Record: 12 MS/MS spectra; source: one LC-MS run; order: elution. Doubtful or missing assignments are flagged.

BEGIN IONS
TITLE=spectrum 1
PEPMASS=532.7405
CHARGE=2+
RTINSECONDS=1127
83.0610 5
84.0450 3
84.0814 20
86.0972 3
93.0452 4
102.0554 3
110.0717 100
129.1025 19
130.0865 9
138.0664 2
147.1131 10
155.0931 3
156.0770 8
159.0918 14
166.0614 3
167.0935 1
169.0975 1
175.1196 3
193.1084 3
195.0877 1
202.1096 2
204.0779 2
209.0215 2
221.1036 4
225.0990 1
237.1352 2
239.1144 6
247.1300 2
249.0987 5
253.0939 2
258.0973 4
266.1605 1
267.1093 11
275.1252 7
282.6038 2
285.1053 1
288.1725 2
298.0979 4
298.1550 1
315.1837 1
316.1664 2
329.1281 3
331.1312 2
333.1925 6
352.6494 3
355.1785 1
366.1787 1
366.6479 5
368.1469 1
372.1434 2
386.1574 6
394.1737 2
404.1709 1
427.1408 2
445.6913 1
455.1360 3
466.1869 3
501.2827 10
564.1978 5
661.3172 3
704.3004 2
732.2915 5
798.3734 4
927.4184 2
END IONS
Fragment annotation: 147.1131 y1+, 333.1925 y2+, 501.2827 y4+, 661.3172 y5+, 798.3734 y6+, 927.4184 y7+, 267.1093 b2+, 404.1709 b3+, 564.1978 b4+, 282.6038 b4++, 331.1312 b5++, 732.2915 b6+, 366.6479 b6++, 129.1025 y1-H2O+, 130.0865 y1-NH3+, 315.1837 y2-H2O+, 316.1664 y2-NH3+, 249.0987 b2-H2O+, 386.1574 b3-H2O+, 239.1144 a2+, 169.0975 internal PA, 298.0979 internal HC(+57.02), 329.1281 internal C(+57.02)PA, 355.1785 internal PAW, 427.1408 internal EHC(+57.02), 466.1869 internal HC(+57.02)PA, 84.0450 immonium E-H2O, 84.0814 immonium K-NH3, 102.0554 immonium E, 110.0717 immonium H, 159.0918 immonium W
Leading candidate: HEHC(+57.02)PAWK, 99%
Precursor mass error: +0.6 ppm | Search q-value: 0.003 | Measured neutral mass: 1063.466 Da

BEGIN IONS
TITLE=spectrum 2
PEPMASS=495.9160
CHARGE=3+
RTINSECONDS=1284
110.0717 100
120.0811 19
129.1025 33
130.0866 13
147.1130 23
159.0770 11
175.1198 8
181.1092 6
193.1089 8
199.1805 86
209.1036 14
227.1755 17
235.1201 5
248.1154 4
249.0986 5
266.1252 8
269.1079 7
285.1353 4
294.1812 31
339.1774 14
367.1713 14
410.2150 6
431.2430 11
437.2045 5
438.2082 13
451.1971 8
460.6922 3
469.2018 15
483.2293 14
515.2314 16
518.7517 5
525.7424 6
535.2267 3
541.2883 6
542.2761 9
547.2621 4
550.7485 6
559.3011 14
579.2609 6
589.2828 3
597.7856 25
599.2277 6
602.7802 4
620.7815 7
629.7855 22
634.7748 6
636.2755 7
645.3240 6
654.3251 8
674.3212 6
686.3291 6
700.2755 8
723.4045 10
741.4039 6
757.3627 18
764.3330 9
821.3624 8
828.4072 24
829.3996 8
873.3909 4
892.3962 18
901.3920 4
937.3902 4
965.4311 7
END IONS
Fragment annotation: 147.1130 y1+, 294.1812 y2+, 431.2430 y3+, 559.3011 y4+, 674.3212 y5+, 821.3624 y6+, 892.3962 y7+, 515.2314 y8++, 550.7485 y9++, 579.2609 y10++, 629.7855 y11++, 686.3291 y12++, 227.1755 b2+, 129.1025 y1-H2O+, 130.0866 y1-NH3+, 541.2883 y4-H2O+, 542.2761 y4-NH3+, 757.3627 y6-CH4SO+, 547.2621 y10-CH4SO++, 597.7856 y11-CH4SO++, 620.7815 y11-H2O++, 654.3251 y12-CH4SO++, 518.7517 b10-H2O++, 199.1805 a2+, 159.0770 internal TG, 181.1092 internal AH-CO, 209.1036 internal AH, 266.1252 internal QH, 285.1353 internal HF, 367.1713 internal TGAH, 110.0717 immonium H, 120.0811 immonium F
Leading candidate: LLTGAHAM(+15.99)DQHFK via the M+1 peak, 99%
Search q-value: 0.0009 | Measured neutral mass: 1484.726 Da (M+1 peak)

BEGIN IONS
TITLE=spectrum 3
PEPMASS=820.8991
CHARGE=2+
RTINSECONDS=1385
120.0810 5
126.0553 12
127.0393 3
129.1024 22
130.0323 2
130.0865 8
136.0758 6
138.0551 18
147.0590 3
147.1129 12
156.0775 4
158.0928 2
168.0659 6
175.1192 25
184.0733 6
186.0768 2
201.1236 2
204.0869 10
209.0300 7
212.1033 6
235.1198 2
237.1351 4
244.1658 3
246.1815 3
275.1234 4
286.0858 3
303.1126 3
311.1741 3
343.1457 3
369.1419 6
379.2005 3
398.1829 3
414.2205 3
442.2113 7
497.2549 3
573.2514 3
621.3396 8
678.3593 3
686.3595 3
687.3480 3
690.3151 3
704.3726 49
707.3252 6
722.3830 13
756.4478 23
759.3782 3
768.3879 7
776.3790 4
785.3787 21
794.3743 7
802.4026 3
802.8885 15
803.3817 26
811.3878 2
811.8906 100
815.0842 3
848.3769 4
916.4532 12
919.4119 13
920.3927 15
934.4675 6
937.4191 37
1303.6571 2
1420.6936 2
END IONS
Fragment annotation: 175.1192 y1+, 621.3396 y5+, 722.3830 y6+, 934.4675 y8+, 303.1126 b2+, 707.3252 b5+, 919.4119 b7+, 158.0928 y1-NH3+, 704.3726 y6-H2O+, 916.4532 y8-H2O+, 286.0858 b2-NH3+, 811.8906 p-H2O++, 120.0810 immonium F, 136.0758 immonium Y
Leading candidate: QC(+71.04)FTRPDTPSYVR, 40%
Measured neutral mass: 1639.784 Da

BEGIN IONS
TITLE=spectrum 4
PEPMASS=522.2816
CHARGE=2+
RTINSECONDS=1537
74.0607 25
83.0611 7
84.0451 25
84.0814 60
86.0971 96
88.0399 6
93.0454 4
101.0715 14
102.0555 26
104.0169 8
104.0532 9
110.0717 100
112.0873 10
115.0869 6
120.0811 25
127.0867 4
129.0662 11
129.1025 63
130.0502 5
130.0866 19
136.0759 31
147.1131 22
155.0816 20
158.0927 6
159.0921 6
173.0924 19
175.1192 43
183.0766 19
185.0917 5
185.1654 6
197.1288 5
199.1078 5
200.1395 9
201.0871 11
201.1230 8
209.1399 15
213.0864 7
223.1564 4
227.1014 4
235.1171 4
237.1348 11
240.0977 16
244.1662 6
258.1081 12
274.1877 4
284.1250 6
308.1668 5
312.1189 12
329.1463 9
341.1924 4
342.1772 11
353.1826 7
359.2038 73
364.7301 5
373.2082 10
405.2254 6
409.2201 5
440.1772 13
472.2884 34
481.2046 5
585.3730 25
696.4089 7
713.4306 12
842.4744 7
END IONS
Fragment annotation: 175.1192 y1+, 359.2038 y3+, 472.2884 y4+, 585.3730 y5+, 713.4306 y6+, 842.4744 y7+, 201.0871 b2+, 158.0927 y1-NH3+, 341.1924 y3-H2O+, 342.1772 y3-NH3+, 696.4089 y6-NH3+, 183.0766 b2-H2O+, 312.1189 b3-H2O+, 440.1772 b4-H2O+, 102.0555 a1+, 173.0924 a2+, 329.1463 internal AEQ, 84.0451 immonium E-H2O, 86.0971 immonium L/I, 101.0715 immonium Q, 112.0873 immonium R-NH3
Leading candidate: EAEQLLPSR via the M+1 peak, 99%
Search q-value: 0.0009 | Measured neutral mass: 1042.549 Da (M+1 peak)

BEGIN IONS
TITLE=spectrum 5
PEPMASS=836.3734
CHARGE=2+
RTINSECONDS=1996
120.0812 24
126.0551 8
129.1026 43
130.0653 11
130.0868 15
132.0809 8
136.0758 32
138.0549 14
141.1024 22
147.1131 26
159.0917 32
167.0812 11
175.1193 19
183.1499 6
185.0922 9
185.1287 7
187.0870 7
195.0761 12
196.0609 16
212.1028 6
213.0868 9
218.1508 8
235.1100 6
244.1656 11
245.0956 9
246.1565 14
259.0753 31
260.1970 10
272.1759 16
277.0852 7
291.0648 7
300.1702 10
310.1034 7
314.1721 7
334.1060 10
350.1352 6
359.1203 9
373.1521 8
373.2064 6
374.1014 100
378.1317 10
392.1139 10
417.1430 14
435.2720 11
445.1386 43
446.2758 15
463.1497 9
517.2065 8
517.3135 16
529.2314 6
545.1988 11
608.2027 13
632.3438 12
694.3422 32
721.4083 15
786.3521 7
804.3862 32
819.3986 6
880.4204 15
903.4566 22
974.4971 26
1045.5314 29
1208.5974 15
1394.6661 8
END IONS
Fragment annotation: 147.1131 y1+, 260.1970 y2+, 446.2758 y3+, 517.3135 y4+, 632.3438 y5+, 804.3862 y7+, 903.4566 y8+, 974.4971 y9+, 1045.5314 y10+, 1208.5974 y11+, 1394.6661 y13+, 277.0852 b2+, 392.1139 b3+, 463.1497 b4+, 129.1026 y1-H2O+, 130.0868 y1-NH3+, 213.0868 b2-CH4SO+, 259.0753 b2-H2O+, 374.1014 b3-H2O+, 445.1386 b4-H2O+, 608.2027 b5-H2O+, 235.1100 internal AY, 272.1759 internal WI-CO, 300.1702 internal WI, 334.1060 internal M(+15.99)DA, 350.1352 internal DAY, 359.1203 internal GDDA, 373.1521 internal DAW, 136.0758 immonium Y, 159.0917 immonium W
Leading candidate: EM(+15.99)DAYAAVGDDAWIK via the M+1 peak, 99%
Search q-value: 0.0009 | Measured neutral mass: 1670.732 Da (M+1 peak)

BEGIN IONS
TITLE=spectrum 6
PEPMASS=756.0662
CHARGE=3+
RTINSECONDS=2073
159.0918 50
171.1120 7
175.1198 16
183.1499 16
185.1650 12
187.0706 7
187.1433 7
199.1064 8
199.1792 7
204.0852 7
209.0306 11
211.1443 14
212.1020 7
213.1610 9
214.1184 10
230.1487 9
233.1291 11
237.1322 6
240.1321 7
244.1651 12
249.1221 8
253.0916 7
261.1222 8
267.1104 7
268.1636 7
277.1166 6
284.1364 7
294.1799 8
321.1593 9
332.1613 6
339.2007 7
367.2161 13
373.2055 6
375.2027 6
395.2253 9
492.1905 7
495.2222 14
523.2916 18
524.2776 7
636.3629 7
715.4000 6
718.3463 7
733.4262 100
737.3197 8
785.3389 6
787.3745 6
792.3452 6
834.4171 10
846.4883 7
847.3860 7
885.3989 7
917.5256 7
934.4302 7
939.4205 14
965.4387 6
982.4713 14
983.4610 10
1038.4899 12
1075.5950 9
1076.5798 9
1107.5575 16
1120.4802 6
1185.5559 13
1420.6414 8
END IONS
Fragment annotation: 294.1799 y2+, 395.2253 y3+, 523.2916 y5+, 636.3629 y6+, 733.4262 y7+, 367.2161 y7++, 244.1651 b2+, 171.1120 b3++, 834.4171 b7+, 715.4000 y7-H2O+, 268.1636 internal PLG, 339.2007 internal PLGA
Leading candidate: TK(+14.02)PYGC(+57.02)ILESGEAIPLGATFK, 40%
Measured neutral mass: 2265.177 Da

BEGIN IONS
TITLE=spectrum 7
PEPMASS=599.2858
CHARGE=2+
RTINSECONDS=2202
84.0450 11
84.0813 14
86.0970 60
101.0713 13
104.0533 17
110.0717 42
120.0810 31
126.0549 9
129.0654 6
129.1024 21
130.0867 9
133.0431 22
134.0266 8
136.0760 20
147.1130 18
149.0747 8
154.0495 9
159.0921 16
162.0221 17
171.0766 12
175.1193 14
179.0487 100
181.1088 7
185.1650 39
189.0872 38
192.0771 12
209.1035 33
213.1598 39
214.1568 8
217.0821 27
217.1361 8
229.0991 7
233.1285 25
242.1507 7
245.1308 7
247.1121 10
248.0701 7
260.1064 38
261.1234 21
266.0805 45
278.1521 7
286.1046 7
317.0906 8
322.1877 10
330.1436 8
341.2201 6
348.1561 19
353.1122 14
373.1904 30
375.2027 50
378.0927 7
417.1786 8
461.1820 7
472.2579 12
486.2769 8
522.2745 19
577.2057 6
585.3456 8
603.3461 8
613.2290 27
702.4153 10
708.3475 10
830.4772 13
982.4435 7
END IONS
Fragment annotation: 179.0487 y1+, 266.0805 y2+, 353.1122 y3+, 613.2290 y5+, 213.1598 b2+, 472.2579 b4+, 585.3456 b5+, 248.0701 y2-H2O+, 185.1650 a2+, 330.1436 internal PYS-H2O, 348.1561 internal PYS, 373.1904 internal LMQ, 486.2769 internal LMQL, 84.0450 immonium Q-NH3, 86.0970 immonium L/I, 101.0713 immonium Q, 104.0533 immonium M, 133.0431 immonium C(cam), 136.0760 immonium Y
Leading candidate: VLMQLPYSSC(+57.02), 99%
Precursor mass error: +0.1 ppm | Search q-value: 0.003 | Measured neutral mass: 1196.557 Da

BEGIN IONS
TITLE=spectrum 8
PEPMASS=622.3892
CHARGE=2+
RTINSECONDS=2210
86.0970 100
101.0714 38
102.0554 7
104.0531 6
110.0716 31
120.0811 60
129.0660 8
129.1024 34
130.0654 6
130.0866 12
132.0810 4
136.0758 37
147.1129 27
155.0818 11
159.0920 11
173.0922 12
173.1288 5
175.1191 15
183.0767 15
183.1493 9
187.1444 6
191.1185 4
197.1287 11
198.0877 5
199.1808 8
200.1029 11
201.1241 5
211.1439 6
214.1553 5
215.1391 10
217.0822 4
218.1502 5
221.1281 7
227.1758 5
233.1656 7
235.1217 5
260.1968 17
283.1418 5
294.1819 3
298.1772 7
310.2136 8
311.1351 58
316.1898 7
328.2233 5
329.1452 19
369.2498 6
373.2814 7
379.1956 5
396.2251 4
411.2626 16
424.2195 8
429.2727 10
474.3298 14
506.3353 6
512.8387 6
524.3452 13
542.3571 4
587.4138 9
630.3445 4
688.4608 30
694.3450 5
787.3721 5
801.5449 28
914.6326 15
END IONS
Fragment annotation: 147.1129 y1+, 260.1968 y2+, 373.2814 y3+, 474.3298 y4+, 587.4138 y5+, 688.4608 y6+, 801.5449 y7+, 914.6326 y8+, 329.1452 b3+, 129.1024 y1-H2O+, 130.0866 y1-NH3+, 512.8387 y9-H2O++, 183.0767 b2-H2O+, 311.1351 b3-H2O+, 424.2195 b4-H2O+, 102.0554 a1+, 173.0922 a2+, 187.1444 internal LT-CO, 197.1287 internal LT-H2O, 199.1808 internal LL-CO, 200.1029 internal AQ, 215.1391 internal LT, 227.1758 internal LL, 298.1772 internal TIT-H2O, 310.2136 internal LLT-H2O, 316.1898 internal TIT, 328.2233 internal LLT, 429.2727 internal LTIT, 86.0970 immonium L/I, 101.0714 immonium Q
Leading candidate: EAQLLTITILK via the M+1 peak, 99%
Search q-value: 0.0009 | Measured neutral mass: 1242.764 Da (M+1 peak)

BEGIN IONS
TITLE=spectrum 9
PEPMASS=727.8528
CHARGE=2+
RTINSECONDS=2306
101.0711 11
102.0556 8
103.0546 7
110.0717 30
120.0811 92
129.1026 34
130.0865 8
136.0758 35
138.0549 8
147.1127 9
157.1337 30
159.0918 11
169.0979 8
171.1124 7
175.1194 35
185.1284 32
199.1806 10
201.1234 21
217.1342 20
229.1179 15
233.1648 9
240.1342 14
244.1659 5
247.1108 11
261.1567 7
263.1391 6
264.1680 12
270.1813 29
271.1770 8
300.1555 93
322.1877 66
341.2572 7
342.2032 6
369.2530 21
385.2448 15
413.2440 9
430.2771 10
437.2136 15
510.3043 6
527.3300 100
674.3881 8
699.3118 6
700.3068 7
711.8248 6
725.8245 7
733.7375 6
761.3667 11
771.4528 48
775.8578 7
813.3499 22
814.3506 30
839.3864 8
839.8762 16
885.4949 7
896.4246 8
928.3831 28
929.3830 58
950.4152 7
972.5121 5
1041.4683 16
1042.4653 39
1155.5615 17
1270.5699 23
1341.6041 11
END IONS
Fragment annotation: 175.1194 y1+, 322.1877 y2+, 437.2136 y3+, 699.3118 y5+, 813.3499 y6+, 928.3831 y7+, 1041.4683 y8+, 185.1284 b2+, 300.1555 b3+, 413.2440 b4+, 157.1337 a2+, 385.2448 a4+, 342.2032 internal DLI, 120.0811 immonium F, 814.3506 y6+ M+1, 929.3830 y7+ M+1, 1042.4653 y8+ M+1
Leading candidate: IADLIDNFDDFR via the M+1 peak, 99%
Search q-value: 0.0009 | Measured neutral mass: 1453.691 Da (M+1 peak)

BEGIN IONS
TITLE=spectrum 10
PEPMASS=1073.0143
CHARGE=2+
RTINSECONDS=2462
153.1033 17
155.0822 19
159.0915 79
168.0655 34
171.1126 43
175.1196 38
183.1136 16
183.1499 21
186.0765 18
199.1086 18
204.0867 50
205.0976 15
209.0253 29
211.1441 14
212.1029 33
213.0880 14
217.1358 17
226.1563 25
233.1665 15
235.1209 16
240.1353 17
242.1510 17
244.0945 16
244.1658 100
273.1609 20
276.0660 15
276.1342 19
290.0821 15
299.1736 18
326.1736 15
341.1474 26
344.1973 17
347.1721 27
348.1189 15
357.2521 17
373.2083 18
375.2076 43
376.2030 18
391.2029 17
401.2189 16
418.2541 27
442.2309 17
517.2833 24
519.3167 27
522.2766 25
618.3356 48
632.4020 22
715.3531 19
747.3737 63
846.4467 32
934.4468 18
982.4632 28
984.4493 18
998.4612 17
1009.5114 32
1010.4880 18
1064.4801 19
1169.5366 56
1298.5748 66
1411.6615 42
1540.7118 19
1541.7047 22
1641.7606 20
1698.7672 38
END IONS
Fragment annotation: 244.1658 y2+, 357.2521 y3+, 517.2833 y4+, 618.3356 y5+, 747.3737 y6+, 1009.5114 y8+, 1169.5366 y9+, 1411.6615 y11+, 1540.7118 y12+, 1641.7606 y13+, 1698.7672 y14+, 171.1126 b2+, 242.1510 b3+, 299.1736 b4+, 846.4467 b9+, 1298.5748 b12+, 226.1563 y2-H2O+, 153.1033 b2-H2O+, 715.3531 b8-H2O+, 276.1342 internal AGF, 375.2076 internal VAGF, 1541.7047 y12+ M+1
Leading candidate: AVAGFGTELEC(+57.02)YVETC(+57.02)LPK via the M+1 peak, 99%
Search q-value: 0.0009 | Measured neutral mass: 2144.014 Da (M+1 peak)

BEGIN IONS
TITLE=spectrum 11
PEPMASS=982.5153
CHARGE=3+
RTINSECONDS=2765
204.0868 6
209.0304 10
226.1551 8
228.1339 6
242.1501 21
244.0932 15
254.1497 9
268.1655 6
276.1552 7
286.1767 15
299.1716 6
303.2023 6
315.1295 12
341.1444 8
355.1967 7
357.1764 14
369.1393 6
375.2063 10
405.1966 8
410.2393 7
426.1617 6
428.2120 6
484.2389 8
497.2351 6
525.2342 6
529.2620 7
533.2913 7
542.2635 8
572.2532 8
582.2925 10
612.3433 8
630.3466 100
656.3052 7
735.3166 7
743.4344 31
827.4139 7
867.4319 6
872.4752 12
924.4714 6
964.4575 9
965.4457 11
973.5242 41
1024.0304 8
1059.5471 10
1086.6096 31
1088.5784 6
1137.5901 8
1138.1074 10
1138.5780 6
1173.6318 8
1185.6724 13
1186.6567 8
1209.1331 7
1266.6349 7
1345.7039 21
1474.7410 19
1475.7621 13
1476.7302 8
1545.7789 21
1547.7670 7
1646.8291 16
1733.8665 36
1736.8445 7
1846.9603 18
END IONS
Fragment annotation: 276.1552 y2+, 405.1966 y3+, 533.2913 y4+, 630.3466 y5+, 743.4344 y6+, 872.4752 y7+, 973.5242 y8+, 1086.6096 y9+, 1185.6724 y10+, 1345.7039 y11+, 1474.7410 y12+, 1545.7789 y13+, 1646.8291 y14+, 1733.8665 y15+, 867.4319 y15++, 1846.9603 y16+, 1024.0304 y18++, 1059.5471 y19++, 1137.5901 y21++, 286.1767 b3+, 529.2620 b5+, 827.4139 b9+, 612.3433 y5-H2O+, 268.1655 b3-H2O+, 582.2925 b6-H2O+, 226.1551 internal PK, 228.1339 internal AGV, 242.1501 internal LQ, 244.0932 internal QD, 299.1716 internal AAGV, 315.1295 internal QDA, 355.1967 internal PKE, 357.1764 internal LQD, 428.2120 internal ALQD, 484.2389 internal PKEE
Leading candidate: TALQDAAGVASLLSTAEC(+57.02)VITELPKEEK via the M+1 peak, 99%
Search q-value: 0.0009 | Measured neutral mass: 2944.524 Da (M+1 peak)

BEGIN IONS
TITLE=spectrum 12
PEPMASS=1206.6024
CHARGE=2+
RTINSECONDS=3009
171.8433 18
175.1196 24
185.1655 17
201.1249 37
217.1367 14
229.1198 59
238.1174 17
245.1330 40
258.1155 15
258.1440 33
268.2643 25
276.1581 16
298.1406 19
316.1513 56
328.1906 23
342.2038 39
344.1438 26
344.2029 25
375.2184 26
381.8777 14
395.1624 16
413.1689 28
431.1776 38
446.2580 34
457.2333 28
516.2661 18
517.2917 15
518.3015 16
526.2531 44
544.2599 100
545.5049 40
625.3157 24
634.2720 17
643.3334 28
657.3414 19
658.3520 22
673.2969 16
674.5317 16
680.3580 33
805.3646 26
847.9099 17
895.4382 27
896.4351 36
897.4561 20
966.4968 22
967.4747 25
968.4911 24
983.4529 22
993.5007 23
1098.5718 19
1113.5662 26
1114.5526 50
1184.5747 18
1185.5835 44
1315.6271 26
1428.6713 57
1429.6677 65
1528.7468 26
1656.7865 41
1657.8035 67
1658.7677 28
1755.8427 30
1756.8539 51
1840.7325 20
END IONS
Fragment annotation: 276.1581 y2+, 375.2184 y3+, 446.2580 y4+, 517.2917 y5+, 680.3580 y6+, 896.4351 y8+, 967.4747 y9+, 1114.5526 y10+, 1185.5835 y11+, 1428.6713 y13+, 1656.7865 y15+, 1755.8427 y16+, 201.1249 b2+, 316.1513 b3+, 544.2599 b5+, 657.3414 b6+, 1098.5718 b10+, 258.1440 y2-H2O+, 298.1406 b3-H2O+, 526.2531 b5-H2O+, 966.4968 b9-H2O+, 516.2661 a5+, 342.2038 internal IDI, 344.1438 internal DID, 431.1776 internal SDID, 457.2333 internal DIDI, 1429.6677 y13+ M+1, 1657.8035 y15+ M+1, 1756.8539 y16+ M+1
Leading candidate: LSDIDIVEVNEAFASQ(+0.98)YAAVEK, 95%
Precursor mass error: +6.6 ppm | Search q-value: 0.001 | Measured neutral mass: 2411.190 Da

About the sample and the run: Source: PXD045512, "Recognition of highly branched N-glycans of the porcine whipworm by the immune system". The biological material was derived from Trichuris suis. The study characterises N-glycans of the porcine whipworm Trichuris suis and tests their recognition by lectins, C-reactive protein and infected pig sera using a natural glycan microarray. The deposited LC-MS/MS run is a proteomic identification of a selected SDS-PAGE gel band from worm material. Digestion enzyme: trypsin. The instrument was Q Exactive.